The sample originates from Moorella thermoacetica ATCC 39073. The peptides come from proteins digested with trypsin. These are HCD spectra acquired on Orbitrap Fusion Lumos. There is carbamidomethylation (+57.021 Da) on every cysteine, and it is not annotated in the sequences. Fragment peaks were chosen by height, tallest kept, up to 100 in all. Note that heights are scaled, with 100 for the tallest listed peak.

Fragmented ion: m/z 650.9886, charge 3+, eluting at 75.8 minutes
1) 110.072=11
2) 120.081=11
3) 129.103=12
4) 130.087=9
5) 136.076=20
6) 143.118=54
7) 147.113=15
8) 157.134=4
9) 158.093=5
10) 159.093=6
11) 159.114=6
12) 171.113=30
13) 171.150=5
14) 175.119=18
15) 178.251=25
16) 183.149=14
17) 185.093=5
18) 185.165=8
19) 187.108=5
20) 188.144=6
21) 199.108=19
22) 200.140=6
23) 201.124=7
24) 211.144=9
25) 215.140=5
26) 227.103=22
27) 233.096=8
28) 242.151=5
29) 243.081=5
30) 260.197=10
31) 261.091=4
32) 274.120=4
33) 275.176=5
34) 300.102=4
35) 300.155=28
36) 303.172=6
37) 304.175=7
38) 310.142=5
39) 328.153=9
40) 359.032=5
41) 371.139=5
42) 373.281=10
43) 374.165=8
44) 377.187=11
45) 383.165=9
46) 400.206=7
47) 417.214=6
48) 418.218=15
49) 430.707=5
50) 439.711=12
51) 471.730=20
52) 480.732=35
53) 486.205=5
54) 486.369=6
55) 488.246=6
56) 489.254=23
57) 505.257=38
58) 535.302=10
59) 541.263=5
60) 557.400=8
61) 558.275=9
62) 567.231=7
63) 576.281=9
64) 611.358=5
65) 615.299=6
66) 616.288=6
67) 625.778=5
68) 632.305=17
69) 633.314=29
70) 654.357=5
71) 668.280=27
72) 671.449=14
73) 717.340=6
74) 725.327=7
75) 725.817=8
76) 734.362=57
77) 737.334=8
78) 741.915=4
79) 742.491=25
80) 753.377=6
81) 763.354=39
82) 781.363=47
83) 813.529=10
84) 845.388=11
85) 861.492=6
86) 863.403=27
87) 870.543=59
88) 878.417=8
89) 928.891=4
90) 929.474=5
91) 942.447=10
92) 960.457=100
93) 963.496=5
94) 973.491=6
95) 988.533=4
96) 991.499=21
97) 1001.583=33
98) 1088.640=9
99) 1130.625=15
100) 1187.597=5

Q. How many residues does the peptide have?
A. 17 residues in total.

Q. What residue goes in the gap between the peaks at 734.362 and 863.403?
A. Spacing 129.041 -> glutamate (E), residue mass 129.043.

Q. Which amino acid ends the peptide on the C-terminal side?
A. Arginine (R)

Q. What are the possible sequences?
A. DWQHTLPIPETQGMAAR
ID confidence: high

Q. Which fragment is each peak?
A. Imm-H (110.072); y1-NH3 (158.093); Imm-W (159.093); y1 (175.119); int. LP-CO (183.149); int. PE-CO (199.108); int. LP (211.144); int. TL (215.140); int. PE (227.103); a2 (274.120); int. PET-H2O (310.142); int. PET (328.153); b7-H2O(2+) (430.707); b7(2+) (439.711); y9-H2O(2+) (471.730); y9(2+) (480.732); y5 (505.257); b4 (567.231); y6-NH3 (616.288); y6 (633.314); b5 (668.280); y7-NH3 (717.340); y7 (734.362); b6-H2O (763.354); b6 (781.363); y8-H2O (845.388); y8 (863.403); b7 (878.417); y9-H2O (942.447); y9 (960.457); b8-H2O (973.491); b8 (991.499)

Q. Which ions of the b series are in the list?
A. b4, b5, b6, b7 and b8.

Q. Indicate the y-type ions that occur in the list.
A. y1, y5, y6, y7, y8 and y9.

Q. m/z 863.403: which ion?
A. You are looking at y8 at m/z 863.403, which corresponds to the last 8 residues (ETQGMAAR), charge 1+.

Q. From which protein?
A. Anti-sigma-W factor RsiW (Moth_0959, Q2RJW5), residues 308 to 324 (not unique: other genes encoding it, 1).